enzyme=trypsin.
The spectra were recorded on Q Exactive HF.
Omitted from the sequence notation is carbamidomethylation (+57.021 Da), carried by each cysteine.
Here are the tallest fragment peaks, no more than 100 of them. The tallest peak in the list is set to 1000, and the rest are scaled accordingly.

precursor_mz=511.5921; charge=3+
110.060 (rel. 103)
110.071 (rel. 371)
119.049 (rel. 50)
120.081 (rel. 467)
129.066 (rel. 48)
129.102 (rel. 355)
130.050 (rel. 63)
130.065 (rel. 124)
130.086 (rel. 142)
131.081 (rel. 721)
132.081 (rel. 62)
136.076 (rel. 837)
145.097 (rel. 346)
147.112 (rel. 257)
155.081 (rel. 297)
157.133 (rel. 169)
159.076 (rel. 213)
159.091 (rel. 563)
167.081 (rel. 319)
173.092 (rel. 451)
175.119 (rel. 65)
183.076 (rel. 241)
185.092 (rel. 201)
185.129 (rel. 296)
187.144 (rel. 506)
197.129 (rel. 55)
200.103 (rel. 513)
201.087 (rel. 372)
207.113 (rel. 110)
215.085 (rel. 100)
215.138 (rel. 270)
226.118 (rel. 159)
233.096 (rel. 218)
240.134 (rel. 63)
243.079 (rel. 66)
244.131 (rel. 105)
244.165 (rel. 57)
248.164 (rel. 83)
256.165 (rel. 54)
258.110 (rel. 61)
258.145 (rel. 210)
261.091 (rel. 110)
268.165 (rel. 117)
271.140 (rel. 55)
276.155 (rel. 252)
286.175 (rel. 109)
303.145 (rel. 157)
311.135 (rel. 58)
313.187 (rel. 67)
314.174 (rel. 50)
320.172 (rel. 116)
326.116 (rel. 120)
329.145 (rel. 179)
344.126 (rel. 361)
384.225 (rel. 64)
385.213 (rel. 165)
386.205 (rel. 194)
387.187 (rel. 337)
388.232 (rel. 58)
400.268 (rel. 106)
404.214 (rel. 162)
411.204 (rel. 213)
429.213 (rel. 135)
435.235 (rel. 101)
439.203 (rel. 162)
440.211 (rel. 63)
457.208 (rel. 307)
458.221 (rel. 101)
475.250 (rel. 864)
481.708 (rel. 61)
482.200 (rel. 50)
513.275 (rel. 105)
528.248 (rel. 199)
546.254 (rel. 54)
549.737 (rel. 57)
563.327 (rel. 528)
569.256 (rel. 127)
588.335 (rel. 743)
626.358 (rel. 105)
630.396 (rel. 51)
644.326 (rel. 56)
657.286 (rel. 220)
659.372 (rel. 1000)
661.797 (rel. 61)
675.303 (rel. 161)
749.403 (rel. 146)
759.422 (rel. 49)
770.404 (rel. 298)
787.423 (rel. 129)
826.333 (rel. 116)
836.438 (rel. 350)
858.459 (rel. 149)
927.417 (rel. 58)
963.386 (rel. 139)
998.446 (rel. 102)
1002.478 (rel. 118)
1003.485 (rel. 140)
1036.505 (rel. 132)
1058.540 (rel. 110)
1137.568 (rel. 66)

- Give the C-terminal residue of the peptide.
  Residue: lysine (K).

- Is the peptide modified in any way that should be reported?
  No.

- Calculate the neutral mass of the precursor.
  With 1.00728 as the proton mass, (m/z − 1.00728) × 3 = 1531.754 Da.

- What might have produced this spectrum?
  EMTLAEAQALAQEK, probability 0.99

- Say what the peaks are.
  129.102 y1-18
130.086 y1-17
147.112 y1
233.096 a2
243.079 b2-18
256.165 ALA internal
258.145 y2-18
261.091 b2
268.165 TLA-18 internal
271.140 AQA internal
276.155 y2
286.175 TLA internal
311.135 EAQ-18 internal
313.187 QAL internal
329.145 EAQ internal
344.126 b3-18
384.225 AQAL internal
385.213 y7-18^2
386.205 y3-18
387.187 y3-17
404.214 y3
457.208 b4-18
458.221 y4-17
475.250 y4
528.248 b5-18
546.254 b5
588.335 y5
657.286 b6-18
659.372 y6
675.303 b6
770.404 y7-17
787.423 y7
858.459 y8
927.417 b9-18
1058.540 y10
Probable co-eluting peptide: SAQSFEHVDHYLTAESWYRPK (5+), giving b2 159.076, y2 244.165, y3 400.268, y4 563.327, y5 749.403, y6 836.438, y9 1137.568